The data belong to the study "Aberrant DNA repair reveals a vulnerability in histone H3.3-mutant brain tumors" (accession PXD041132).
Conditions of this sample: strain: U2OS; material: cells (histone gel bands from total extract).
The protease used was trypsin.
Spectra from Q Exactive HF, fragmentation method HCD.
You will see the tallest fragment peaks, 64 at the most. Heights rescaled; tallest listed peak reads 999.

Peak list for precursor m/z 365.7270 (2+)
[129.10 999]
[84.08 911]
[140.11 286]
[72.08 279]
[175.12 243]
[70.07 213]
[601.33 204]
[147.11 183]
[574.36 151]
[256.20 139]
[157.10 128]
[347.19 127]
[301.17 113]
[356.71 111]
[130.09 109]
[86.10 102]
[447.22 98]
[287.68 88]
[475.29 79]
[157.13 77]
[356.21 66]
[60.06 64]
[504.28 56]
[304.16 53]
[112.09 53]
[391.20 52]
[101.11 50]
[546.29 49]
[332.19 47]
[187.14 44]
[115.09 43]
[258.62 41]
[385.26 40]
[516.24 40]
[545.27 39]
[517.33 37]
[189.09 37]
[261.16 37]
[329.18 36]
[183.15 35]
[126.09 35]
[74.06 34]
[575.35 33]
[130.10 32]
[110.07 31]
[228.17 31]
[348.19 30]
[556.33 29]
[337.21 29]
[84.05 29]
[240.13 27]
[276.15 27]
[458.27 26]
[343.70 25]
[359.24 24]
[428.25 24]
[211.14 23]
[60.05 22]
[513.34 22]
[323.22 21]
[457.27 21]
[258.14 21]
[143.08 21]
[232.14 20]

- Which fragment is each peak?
  129.10: a2
84.08: imm(K-NH3)
72.08: imm(V)
147.11: y1
574.36: y5
157.10: b2
347.19: y3
130.09: y1-NH3
287.68: y5++
475.29: y4
101.11: imm(K)
329.18: y3-H2O
228.17: a3
337.21: y6++
84.05: imm(E-H2O)
276.15: y2
457.27: y4-H2O
258.14: y2-H2O

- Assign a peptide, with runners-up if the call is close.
  - GVVKAEK - 0.99